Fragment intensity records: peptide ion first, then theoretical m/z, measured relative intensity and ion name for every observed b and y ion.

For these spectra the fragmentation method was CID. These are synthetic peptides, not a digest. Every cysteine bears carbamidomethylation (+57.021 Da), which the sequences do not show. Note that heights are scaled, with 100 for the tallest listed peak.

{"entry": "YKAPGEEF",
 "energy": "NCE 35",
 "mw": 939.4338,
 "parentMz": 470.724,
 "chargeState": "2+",
 "data": [[166.086, 22, "y1"], [259.142, 1, "b5^2"], [292.166, 6, "b2"], [295.129, 7, "y2"], [323.663, 2, "b6^2"], [363.203, 76, "b3"], [388.185, 11, "b7^2"], [424.171, 2, "y3"], [460.255, 4, "b4"], [481.193, 1, "y4"], [517.277, 1, "b5"], [578.246, 100, "y5"], [646.320, 22, "b6"], [649.283, 8, "y6"], [775.362, 44, "b7"]]}

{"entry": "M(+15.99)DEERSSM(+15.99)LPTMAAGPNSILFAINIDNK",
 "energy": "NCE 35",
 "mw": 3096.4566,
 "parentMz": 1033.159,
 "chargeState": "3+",
 "data": [[339.132, 2, "b5^2"], [376.183, 13, "y3"], [392.112, 4, "b3"], [394.219, 8, "y7^2"], [426.164, 4, "b7^2"], [467.753, 9, "y8^2"], [489.267, 17, "y4"], [499.681, 9, "b8^2"], [521.155, 6, "b4"], [524.295, 9, "y9^2"], [556.223, 11, "b9^2"], [580.837, 9, "y10^2"], [603.310, 64, "y5"], [604.750, 13, "b10^2"], [624.353, 13, "y11^2"], [655.274, 13, "b11^2"], [677.256, 9, "b5"], [681.375, 11, "y12^2"], [716.394, 30, "y6"], [720.794, 17, "b12^2"], [729.901, 19, "y13^2"], [756.312, 32, "b13^2"], [758.412, 34, "y14^2"], [764.288, 8, "b6"], [787.431, 40, "y7"], [791.831, 53, "b14^2"], [793.930, 25, "y15^2"], [820.342, 49, "b15^2"], [829.449, 13, "y16^2"], [851.320, 17, "b7"], [868.868, 11, "b16^2"], [894.969, 51, "y17^2"], [925.890, 23, "b17^2"], [934.499, 74, "y8"], [945.493, 25, "y18^2"], [969.406, 66, "b18^2"], [994.019, 75, "y19^2"], [998.355, 45, "b8"], [1025.948, 4, "b19^2"], [1047.583, 74, "y9"], [1050.562, 23, "y20^2"], [1082.490, 49, "b20^2"], [1111.439, 43, "b9"], [1124.079, 6, "y21^2"], [1156.024, 42, "b21^2"], [1160.667, 21, "y10"], [1167.595, 21, "y22^2"], [1191.542, 100, "b22^2"], [1208.492, 26, "b10"], [1211.111, 25, "y23^2"], [1247.699, 68, "y11"], [1289.162, 21, "y24^2"], [1305.106, 75, "b24^2"], [1309.540, 25, "b11"], [1353.683, 36, "y25^2"], [1361.742, 51, "y12"], [1419.161, 30, "b26^2"], [1440.580, 11, "b12"], [1458.795, 28, "y13"], [1475.718, 9, "y27^2"], [1476.183, 13, "b27^2"], [1511.617, 11, "b13"], [1515.817, 47, "y14"], [1582.655, 25, "b14"], [1586.854, 21, "y15"], [1639.676, 9, "b15"], [1657.891, 8, "y16"], [1937.804, 2, "b18"]]}

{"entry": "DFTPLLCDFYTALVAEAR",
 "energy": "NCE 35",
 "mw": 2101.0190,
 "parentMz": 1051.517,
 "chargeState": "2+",
 "data": [[364.150, 2, "b3"], [375.199, 3, "y3"], [446.236, 9, "y4"], [497.272, 2, "y9^2"], [545.304, 9, "y5"], [570.806, 4, "y10^2"], [574.287, 2, "b5"], [628.320, 1, "y11^2"], [658.388, 9, "y6"], [687.371, 7, "b6"], [708.335, 2, "y12^2"], [729.425, 6, "y7"], [764.877, 3, "y13^2"], [821.419, 1, "y14^2"], [830.473, 11, "y8"], [847.402, 4, "b7"], [869.945, 100, "y15^2"], [920.469, 30, "y16^2"], [962.429, 8, "b8"], [993.536, 12, "y9"], [1109.497, 7, "b9"], [1140.605, 6, "y10"], [1255.632, 10, "y11"], [1272.561, 4, "b10"], [1373.608, 3, "b11"], [1415.662, 30, "y12"], [1444.645, 3, "b12"], [1528.746, 12, "y13"], [1557.729, 5, "b13"], [1641.830, 1, "y14"], [1656.798, 8, "b14"], [1727.835, 3, "b15"], [1738.883, 8, "y15"], [1856.878, 2, "b16"], [1927.915, 2, "b17"]]}

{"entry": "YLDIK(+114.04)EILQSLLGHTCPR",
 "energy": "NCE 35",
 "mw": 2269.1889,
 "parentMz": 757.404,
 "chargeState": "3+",
 "data": [[272.172, 2, "y2"], [277.155, 7, "b2"], [335.658, 5, "y5^2"], [364.169, 3, "y6^2"], [374.205, 1, "b5^2"], [392.182, 20, "b3"], [420.711, 4, "y7^2"], [432.202, 6, "y3"], [438.727, 1, "b6^2"], [477.253, 9, "y8^2"], [495.269, 3, "b7^2"], [505.266, 4, "b4"], [520.769, 4, "y9^2"], [533.250, 12, "y4"], [551.811, 2, "b8^2"], [584.798, 7, "y10^2"], [615.840, 2, "b9^2"], [641.340, 19, "y11^2"], [659.356, 6, "b10^2"], [670.309, 12, "y5"], [697.882, 11, "y12^2"], [715.898, 10, "b11^2"], [727.330, 31, "y6"], [747.404, 6, "b5"], [762.404, 14, "y13^2"], [772.440, 2, "b12^2"], [840.414, 19, "y7"], [869.480, 4, "b14^2"], [876.446, 6, "b6"], [883.473, 26, "y14^2"], [920.004, 2, "b15^2"], [940.015, 30, "y15^2"], [953.499, 4, "y8"], [989.530, 15, "b7"], [997.528, 100, "y16^2"], [1040.531, 7, "y9"], [1054.070, 2, "y17^2"], [1102.614, 3, "b8"], [1168.589, 3, "y10"], [1230.673, 1, "b9"], [1281.673, 2, "y11"], [1317.705, 1, "b10"], [1430.789, 1, "b11"]]}

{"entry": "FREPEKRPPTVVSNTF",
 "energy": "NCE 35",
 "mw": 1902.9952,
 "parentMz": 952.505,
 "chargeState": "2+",
 "data": [[304.177, 11, "b2"], [433.219, 27, "b3"], [520.785, 1, "b8^2"], [530.272, 2, "b4"], [623.351, 2, "y11^2"], [659.315, 74, "b5"], [669.370, 2, "b11^2"], [687.872, 2, "y12^2"], [718.904, 7, "b12^2"], [736.399, 4, "y13^2"], [762.420, 5, "b13^2"], [767.393, 2, "y7"], [787.410, 16, "b6"], [800.920, 2, "y14^2"], [819.442, 15, "b14^2"], [864.446, 2, "y8"], [869.965, 15, "b15^2"], [878.971, 81, "y15^2"], [943.511, 70, "b7"], [961.499, 23, "y9"], [1117.600, 15, "y10"], [1245.695, 100, "y11"], [1436.801, 2, "b12"], [1471.790, 56, "y13"], [1600.833, 14, "y14"]]}

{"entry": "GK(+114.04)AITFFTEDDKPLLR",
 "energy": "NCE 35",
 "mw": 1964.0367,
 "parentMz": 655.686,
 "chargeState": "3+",
 "data": [[242.648, 2, "b4^2"], [300.167, 13, "b2"], [313.721, 7, "y5^2"], [371.204, 16, "b3"], [428.748, 2, "y7^2"], [484.288, 10, "b4"], [493.269, 1, "y8^2"], [498.340, 15, "y4"], [543.793, 6, "y9^2"], [585.336, 4, "b5"], [626.435, 6, "y5"], [690.862, 22, "y11^2"], [732.404, 5, "b6"], [734.359, 1, "b12^2"], [741.385, 2, "y12^2"], [741.462, 81, "y6"], [797.927, 43, "y13^2"], [833.446, 100, "y14^2"], [839.428, 1, "b14^2"], [856.489, 3, "y7"], [879.472, 2, "b7"], [985.531, 3, "y8"], [1086.579, 3, "y9"], [1233.647, 1, "y10"], [1339.616, 1, "b11"]]}

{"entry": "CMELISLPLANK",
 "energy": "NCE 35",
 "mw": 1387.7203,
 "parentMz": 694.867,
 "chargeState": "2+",
 "data": [[261.156, 5, "y2"], [292.078, 9, "b2"], [332.193, 3, "y3"], [421.121, 25, "b3"], [445.277, 1, "y4"], [534.205, 35, "b4"], [542.330, 55, "y5"], [549.332, 1, "y10^2"], [614.852, 2, "y11^2"], [647.289, 42, "b5"], [655.414, 22, "y6"], [734.321, 13, "b6"], [742.446, 100, "y7"], [847.405, 12, "b7"], [855.530, 47, "y8"], [944.458, 1, "b8"], [968.614, 23, "y9"], [1057.542, 2, "b9"], [1097.656, 20, "y10"], [1128.579, 6, "b10"], [1242.622, 4, "b11"]]}

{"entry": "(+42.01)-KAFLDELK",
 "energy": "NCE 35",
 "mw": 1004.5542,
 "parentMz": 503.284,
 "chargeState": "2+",
 "data": [[147.113, 1, "y1"], [171.113, 16, "b1"], [242.150, 13, "b2"], [260.197, 9, "y2"], [389.218, 27, "b3"], [418.232, 1, "y7^2"], [617.329, 44, "b5"], [746.372, 7, "b6"], [764.419, 40, "y6"], [835.456, 100, "y7"], [859.456, 6, "b7"]]}

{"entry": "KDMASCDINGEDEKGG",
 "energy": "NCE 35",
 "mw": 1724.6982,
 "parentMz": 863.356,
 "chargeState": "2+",
 "data": [[244.129, 3, "b2"], [261.156, 9, "y3"], [375.170, 8, "b3"], [390.198, 36, "y4"], [403.170, 2, "y8^2"], [446.207, 16, "b4"], [505.225, 25, "y5"], [517.225, 1, "y10^2"], [533.239, 10, "b5"], [546.726, 3, "b10^2"], [597.241, 1, "y11^2"], [611.247, 1, "b11^2"], [634.268, 6, "y6"], [640.757, 2, "y12^2"], [668.761, 3, "b12^2"], [676.275, 4, "y13^2"], [691.289, 39, "y7"], [693.269, 20, "b6"], [733.282, 5, "b13^2"], [741.795, 3, "y14^2"], [797.330, 15, "b14^2"], [799.309, 10, "y15^2"], [805.332, 67, "y8"], [808.296, 92, "b7"], [825.840, 34, "b15^2"], [918.416, 72, "y9"], [921.380, 76, "b8"], [1033.443, 25, "y10"], [1035.423, 48, "b9"], [1092.445, 9, "b10"], [1193.474, 26, "y11"], [1221.487, 54, "b11"], [1280.506, 52, "y12"], [1336.514, 100, "b12"], [1351.543, 23, "y13"], [1465.557, 78, "b13"], [1482.583, 29, "y14"], [1597.610, 25, "y15"]]}

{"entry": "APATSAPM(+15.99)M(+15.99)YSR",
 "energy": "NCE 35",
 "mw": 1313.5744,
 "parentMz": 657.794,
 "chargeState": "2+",
 "data": [[240.134, 5, "b3"], [262.151, 2, "y2"], [341.182, 8, "b4"], [408.673, 6, "y6^2"], [425.214, 2, "y3"], [428.214, 8, "b5"], [444.191, 2, "y7^2"], [487.707, 1, "y8^2"], [499.251, 22, "b6"], [538.231, 4, "y9^2"], [572.250, 3, "y4"], [573.750, 4, "y10^2"], [622.276, 25, "y11^2"], [719.285, 1, "y5"], [743.339, 1, "b8"], [816.338, 100, "y6"], [887.375, 33, "y7"], [890.375, 1, "b9"], [974.407, 36, "y8"], [1053.438, 2, "b10"], [1075.455, 18, "y9"], [1140.470, 1, "b11"], [1146.492, 10, "y10"]]}